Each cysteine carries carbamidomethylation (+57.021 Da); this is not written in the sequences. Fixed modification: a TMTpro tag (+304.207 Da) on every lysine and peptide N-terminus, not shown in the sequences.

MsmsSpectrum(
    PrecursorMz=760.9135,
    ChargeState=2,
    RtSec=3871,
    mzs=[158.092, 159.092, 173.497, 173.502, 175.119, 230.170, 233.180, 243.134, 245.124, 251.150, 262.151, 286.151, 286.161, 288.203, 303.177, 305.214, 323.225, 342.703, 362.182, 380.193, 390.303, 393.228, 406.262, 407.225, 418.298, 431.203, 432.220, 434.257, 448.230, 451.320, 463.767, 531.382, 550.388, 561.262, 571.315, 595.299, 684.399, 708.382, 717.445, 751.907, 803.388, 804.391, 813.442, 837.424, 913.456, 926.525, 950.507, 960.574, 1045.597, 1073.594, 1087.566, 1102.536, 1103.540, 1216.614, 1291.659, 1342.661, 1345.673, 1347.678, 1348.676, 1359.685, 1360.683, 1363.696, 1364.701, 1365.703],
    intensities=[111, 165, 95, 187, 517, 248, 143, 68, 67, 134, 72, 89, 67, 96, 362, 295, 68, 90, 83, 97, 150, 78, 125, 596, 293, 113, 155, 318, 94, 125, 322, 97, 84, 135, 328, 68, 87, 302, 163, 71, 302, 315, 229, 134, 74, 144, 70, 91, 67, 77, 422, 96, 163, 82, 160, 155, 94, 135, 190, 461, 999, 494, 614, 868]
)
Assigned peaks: 158.092: y1-NH3; 159.092: W immonium; 175.119: y1; 245.124: y2-NH3; 262.151: y2; 305.214: tag ion; 362.182: internal-HLE-H2O; 380.193: internal-HLE; 406.262: a1; 407.225: b4(2+); 431.203: y3-NH3; 434.257: b1; 448.230: y3; 463.767: b5(2+); 571.315: b2; 595.299: y4; 684.399: b3; 708.382: y5; 751.907: parent-H2O(2+); 813.442: b4; 837.424: y6; 926.525: b5; 950.507: y7; 1045.597: a6; 1073.594: b6; 1087.566: y8
Proposed sequence: EHLELFWSR
Estimated confidence: near certain
Mods: only the fixed ones
Molecular formula: C65[13C]7H106N16[15N]2O18
Mass error: +1.1 ppm
Source protein: Clathrin heavy chain 1 (Cltc, P11442)
Measured neutral mass: 1519.812 Da
Residues the ladder does not order: none

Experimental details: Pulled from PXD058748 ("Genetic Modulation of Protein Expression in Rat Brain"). The sample analysed here came from Rattus norvegicus. Conditions of this sample: material: whole brain. enzyme=trypsin. Tandem mass spectra were obtained on Orbitrap Fusion by means of HCD fragmentation.